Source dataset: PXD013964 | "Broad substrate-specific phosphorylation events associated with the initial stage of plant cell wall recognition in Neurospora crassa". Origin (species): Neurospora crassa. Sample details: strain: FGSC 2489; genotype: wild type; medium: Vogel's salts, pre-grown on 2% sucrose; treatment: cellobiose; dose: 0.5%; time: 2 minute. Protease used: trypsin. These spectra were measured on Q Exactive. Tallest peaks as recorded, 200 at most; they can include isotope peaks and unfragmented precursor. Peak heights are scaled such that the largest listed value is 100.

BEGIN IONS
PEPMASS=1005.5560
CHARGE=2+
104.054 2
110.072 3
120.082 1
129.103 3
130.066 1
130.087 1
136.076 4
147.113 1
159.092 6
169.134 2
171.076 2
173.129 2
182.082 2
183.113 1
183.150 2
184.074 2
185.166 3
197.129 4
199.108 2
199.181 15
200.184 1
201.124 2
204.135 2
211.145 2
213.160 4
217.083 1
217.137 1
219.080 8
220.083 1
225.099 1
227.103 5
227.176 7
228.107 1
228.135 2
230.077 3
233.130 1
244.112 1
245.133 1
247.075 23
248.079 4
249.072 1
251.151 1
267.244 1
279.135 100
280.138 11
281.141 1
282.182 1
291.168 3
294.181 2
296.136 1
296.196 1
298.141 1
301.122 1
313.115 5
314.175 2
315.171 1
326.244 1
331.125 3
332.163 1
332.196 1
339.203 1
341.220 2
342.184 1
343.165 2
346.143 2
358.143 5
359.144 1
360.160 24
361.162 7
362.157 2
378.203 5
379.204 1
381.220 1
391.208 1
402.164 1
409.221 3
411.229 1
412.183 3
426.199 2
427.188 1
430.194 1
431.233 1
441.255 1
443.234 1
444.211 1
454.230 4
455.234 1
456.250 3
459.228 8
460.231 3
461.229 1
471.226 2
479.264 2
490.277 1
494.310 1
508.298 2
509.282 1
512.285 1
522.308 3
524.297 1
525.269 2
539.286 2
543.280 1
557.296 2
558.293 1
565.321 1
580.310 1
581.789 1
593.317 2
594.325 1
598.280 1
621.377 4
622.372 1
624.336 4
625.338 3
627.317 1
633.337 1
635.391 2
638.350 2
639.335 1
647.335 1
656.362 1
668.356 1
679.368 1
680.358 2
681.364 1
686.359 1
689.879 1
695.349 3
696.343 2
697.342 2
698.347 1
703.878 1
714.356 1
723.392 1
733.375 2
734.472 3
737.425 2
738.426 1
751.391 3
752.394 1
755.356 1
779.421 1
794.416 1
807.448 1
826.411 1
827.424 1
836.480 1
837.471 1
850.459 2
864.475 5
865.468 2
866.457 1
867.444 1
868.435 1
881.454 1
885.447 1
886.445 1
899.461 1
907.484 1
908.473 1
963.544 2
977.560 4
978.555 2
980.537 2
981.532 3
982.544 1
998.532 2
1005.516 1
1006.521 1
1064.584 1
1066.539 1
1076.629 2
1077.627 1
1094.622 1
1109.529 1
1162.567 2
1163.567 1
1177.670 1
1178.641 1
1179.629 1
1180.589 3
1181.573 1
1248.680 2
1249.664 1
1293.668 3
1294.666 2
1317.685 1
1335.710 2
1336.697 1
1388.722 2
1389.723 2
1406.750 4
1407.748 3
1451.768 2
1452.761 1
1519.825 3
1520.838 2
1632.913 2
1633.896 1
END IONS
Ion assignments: {"182.082": "y1+ +Y", "279.135": "y2+ +P", "378.203": "y3+ +V", "227.176": "b2+ +LI", "341.220": "b3+ +N", "456.250": "b4+ +D", "557.296": "b5+ +T", "656.362": "b6+ +V", "899.461": "b8+ +GW", "998.532": "b9+ +V", "1248.680": "b11+ +LH", "1335.710": "b12+ +S", "668.356": "b12++", "1406.750": "b13+ +A", "703.878": "b13++", "1519.825": "b14+ +L", "1632.913": "b15+ +L", "539.286": "b5-H2O+", "638.350": "b6-H2O+", "639.335": "b6-NH3+", "881.454": "b8-H2O+", "1389.723": "b13-NH3+", "199.181": "a2+", "169.134": "internal VP-CO", "173.129": "internal TV-CO", "183.113": "internal TV-H2O", "185.166": "internal VL-CO", "197.129": "internal VP", "201.124": "internal TV", "213.160": "internal VL", "217.083": "internal DT", "225.099": "internal HS", "228.135": "internal IN", "230.077": "internal ND", "251.151": "internal LH", "296.136": "internal HSA", "313.115": "internal NDT-H2O", "326.244": "internal LLV", "331.125": "internal NDT", "343.165": "internal IND", "409.221": "internal LHSA", "430.194": "internal NDTV", "444.211": "internal INDT", "110.072": "imm H", "136.076": "imm Y", "159.092": "imm W", "200.184": "a2+ isotope", "280.138": "y2+ isotope", "281.141": "y2+ 2nd isotope", "379.204": "y3+ isotope", "1407.748": "b13+ isotope", "1520.838": "b14+ isotope"}
Proposed peptide: LINDTVGWVLHSALLVPY (very strong)
Mods: none
Cleavages seen: 14 of 17
From protein: Delta-12 fatty acid desaturase (ods, Q7S463)
Location: 170-187
Residues the ladder does not order: G7-W8, L10-H11